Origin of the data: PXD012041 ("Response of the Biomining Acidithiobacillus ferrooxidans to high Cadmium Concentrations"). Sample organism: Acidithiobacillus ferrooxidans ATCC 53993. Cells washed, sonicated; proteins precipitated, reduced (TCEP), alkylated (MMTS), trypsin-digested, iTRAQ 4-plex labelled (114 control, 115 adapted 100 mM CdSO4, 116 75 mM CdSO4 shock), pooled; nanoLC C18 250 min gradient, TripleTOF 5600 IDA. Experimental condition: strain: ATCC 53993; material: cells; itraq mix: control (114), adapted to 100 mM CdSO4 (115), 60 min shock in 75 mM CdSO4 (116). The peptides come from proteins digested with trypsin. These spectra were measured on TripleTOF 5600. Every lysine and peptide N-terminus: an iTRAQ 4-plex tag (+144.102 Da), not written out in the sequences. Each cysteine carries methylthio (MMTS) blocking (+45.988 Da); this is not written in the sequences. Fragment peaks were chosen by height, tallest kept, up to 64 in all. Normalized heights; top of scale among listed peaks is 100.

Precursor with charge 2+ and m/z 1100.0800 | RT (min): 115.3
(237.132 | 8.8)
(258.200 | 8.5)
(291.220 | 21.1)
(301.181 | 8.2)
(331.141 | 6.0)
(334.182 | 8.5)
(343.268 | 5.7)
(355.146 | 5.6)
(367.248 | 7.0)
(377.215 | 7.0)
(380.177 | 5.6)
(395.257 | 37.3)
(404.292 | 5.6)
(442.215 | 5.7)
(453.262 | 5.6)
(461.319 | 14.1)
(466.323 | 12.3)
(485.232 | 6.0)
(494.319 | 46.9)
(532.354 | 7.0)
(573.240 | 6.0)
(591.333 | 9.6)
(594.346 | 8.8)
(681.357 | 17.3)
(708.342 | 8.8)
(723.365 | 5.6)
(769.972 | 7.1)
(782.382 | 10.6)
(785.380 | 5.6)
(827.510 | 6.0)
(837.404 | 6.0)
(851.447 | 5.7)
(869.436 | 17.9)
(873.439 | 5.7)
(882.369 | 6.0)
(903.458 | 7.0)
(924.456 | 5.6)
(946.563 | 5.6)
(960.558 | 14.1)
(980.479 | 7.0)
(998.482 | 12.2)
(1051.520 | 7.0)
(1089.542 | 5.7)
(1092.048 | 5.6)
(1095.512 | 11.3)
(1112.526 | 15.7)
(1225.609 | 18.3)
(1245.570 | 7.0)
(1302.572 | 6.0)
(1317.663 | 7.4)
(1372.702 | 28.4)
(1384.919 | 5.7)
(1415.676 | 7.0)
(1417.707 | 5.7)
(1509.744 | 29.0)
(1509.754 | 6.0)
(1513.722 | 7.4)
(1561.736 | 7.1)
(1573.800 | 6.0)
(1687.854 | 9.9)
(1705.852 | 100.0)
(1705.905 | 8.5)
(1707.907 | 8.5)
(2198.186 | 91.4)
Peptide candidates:
1. LHVPVHFLNESTCAGIK (very high, 99%)
Monoisotopic mass: 2198.1584 Da
Precursor mass error: -5.9 ppm
Protein: Large ribosomal subunit protein bL25 (rplY, A0A2W1K076)
Protein's organism: Acidithiobacillus ferrooxidans
Residues whose order the peaks leave open: L1-H2, P4-V5, S11-T12
Annotated peaks: y(1) at 291.220 | y(2) at 404.292 | y(3) at 461.319 | y(4) at 532.354 | y(5) at 681.357 | y(7) at 869.436 | y(8) at 998.482 | y(9) at 1112.526 | y(10) at 1225.609 | y(12) at 1509.744 | y(14) at 1705.852 | b(2) at 395.257 | b(3) at 494.319 | b(6) at 827.510 | y(8)-H2O at 980.479 | y(9)-NH3 at 1095.512 | y(14)-H2O at 1687.854 | a(3) at 466.323 | internal PVHFL at 594.346